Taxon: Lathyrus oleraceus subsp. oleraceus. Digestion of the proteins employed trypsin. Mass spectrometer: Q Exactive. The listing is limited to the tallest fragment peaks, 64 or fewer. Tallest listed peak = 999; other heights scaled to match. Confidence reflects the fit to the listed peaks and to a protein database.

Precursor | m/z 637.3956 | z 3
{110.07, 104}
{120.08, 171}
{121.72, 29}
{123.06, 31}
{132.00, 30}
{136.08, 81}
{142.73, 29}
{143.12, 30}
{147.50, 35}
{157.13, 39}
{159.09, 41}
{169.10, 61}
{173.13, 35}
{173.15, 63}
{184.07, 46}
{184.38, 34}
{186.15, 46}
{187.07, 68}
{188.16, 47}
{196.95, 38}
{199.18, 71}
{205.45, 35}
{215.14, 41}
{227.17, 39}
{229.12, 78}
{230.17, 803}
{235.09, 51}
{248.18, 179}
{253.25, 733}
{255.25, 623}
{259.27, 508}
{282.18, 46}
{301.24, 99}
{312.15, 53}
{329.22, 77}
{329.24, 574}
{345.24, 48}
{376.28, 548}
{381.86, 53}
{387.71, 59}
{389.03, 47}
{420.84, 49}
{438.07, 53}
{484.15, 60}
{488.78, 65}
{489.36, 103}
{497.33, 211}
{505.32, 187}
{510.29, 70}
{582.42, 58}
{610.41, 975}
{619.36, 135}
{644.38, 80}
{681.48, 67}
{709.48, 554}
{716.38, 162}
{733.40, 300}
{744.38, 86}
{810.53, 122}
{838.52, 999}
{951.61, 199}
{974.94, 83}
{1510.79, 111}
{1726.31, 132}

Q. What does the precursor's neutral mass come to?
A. 1909.165 Da [(m/z − 1.00728) × 3].

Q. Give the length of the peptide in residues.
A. Number of residues: 13.

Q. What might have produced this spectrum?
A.
1. [TMT6plex]-VPALVEILINNEK[TMT6plex] - firm

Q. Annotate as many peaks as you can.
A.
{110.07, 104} ?
{120.08, 171} ?
{121.72, 29} ?
{123.06, 31} ?
{132.00, 30} ?
{136.08, 81} ?
{142.73, 29} ?
{143.12, 30} ?
{147.50, 35} ?
{157.13, 39} ?
{159.09, 41} ?
{169.10, 61} internal-PA
{173.13, 35} ?
{173.15, 63} ?
{184.07, 46} ?
{184.38, 34} ?
{186.15, 46} ?
{187.07, 68} ?
{188.16, 47} ?
{196.95, 38} ?
{199.18, 71} internal-IL-CO
{205.45, 35} ?
{215.14, 41} ?
{227.17, 39} internal-IL
{229.12, 78} internal-VE
{230.17, 803} tag ion
{235.09, 51} ?
{248.18, 179} ?
{253.25, 733} ?
{255.25, 623} ?
{259.27, 508} ?
{282.18, 46} internal-PAL
{301.24, 99} a1+
{312.15, 53} ?
{329.22, 77} ?
{329.24, 574} b1+
{345.24, 48} ?
{376.28, 548} y1+
{381.86, 53} ?
{387.71, 59} ?
{389.03, 47} ?
{420.84, 49} ?
{438.07, 53} ?
{484.15, 60} ?
{488.78, 65} ?
{489.36, 103} ?
{497.33, 211} b3+
{505.32, 187} y2+
{510.29, 70} internal-PALVE
{582.42, 58} a4+
{610.41, 975} b4+
{619.36, 135} y3+
{644.38, 80} ?
{681.48, 67} a5+
{709.48, 554} b5+
{716.38, 162} y4-NH3+
{733.40, 300} y4+
{744.38, 86} ?
{810.53, 122} a6+
{838.52, 999} b6+
{951.61, 199} b7+
{974.94, 83} ?
{1510.79, 111} ?
{1726.31, 132} ?

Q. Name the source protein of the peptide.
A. FRIGIDA-like protein (KIW84_042558, A0A9D5AT76, Pisum sativum), residues 338 to 350.

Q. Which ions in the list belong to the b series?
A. b1, b3, b4, b5, b6 and b7.